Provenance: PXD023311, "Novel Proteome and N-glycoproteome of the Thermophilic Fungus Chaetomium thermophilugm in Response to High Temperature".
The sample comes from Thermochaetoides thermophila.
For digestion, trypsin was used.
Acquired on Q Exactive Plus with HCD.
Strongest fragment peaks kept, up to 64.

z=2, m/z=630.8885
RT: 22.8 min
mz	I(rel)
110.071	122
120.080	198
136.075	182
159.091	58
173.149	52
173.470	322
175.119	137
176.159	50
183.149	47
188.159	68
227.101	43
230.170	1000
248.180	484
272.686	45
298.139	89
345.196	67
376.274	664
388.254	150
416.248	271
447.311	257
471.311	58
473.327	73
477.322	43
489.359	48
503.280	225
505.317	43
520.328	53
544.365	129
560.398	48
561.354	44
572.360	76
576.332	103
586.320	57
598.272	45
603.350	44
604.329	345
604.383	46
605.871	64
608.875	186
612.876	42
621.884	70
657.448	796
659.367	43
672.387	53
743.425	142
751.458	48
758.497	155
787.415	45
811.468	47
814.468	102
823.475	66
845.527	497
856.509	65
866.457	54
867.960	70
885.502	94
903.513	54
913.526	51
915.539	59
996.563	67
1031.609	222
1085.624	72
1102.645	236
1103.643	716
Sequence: (tmt)-WSTPLAK(tmt) [99%]
Mods: a TMT 6/10/11-plex tag on the N-terminus and a TMT 6/10/11-plex tag on K7 | Formula: C54[13C]8H99N11[15N]2O14 | Calculated monoisotopic mass: 1259.7644 Da | Error: -1.5 ppm | Bond coverage: 6 of 6 | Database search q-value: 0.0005 | Protein: Protein arginine methyltransferase NDUFAF7 (CTHT_0070890, G0SFH9)
Ion assignments:
- intact tag, 230.170
- y4+, 657.448
- y1+, 376.274
- y6+, 845.527
- b3+, 604.329
- b1+, 416.248
- y2+, 447.311
- b2+, 503.280
- y5+, 758.497
- a1+, 388.254
- a3+, 576.332
- b5+, 814.468
- b6+, 885.502
- p-H2O++, 621.884
- immonium W, 159.091
- b3-H2O+, 586.320
- y3+, 560.398